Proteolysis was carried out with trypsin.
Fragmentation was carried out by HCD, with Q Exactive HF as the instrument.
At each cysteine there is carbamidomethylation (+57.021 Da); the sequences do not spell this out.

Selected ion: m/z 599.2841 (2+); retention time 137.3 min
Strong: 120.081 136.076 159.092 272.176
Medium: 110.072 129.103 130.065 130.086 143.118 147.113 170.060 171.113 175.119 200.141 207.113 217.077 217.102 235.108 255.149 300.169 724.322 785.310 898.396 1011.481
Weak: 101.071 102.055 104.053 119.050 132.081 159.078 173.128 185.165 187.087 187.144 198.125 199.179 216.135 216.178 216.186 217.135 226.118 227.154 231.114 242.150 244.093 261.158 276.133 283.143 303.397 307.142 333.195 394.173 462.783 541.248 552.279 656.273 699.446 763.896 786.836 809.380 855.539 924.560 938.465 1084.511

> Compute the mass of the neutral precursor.
The calculation (m/z − 1.00728) × 2 returns 1196.554 Da.

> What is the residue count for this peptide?
9 residues long.

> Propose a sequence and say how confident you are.
WLLEDFSCK
Confidence in the match: 0.99
Other candidates: -

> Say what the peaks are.
120.081 [F immonium], 272.176 [a2], 159.092 [W immonium], 898.396 [y7], 129.103 [y1-H2O], 147.113 [y1], 1011.481 [y8], 300.169 [b2], 130.086 [y1-NH3], 785.310 [y6], 656.273 [y5], 394.173 [y3], 307.142 [y2], 541.248 [y4], 102.055 [E immonium]

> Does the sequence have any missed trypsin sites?
It has none.

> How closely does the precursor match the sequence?
The error is 0.0 ppm relative to the theoretical m/z of 599.2841.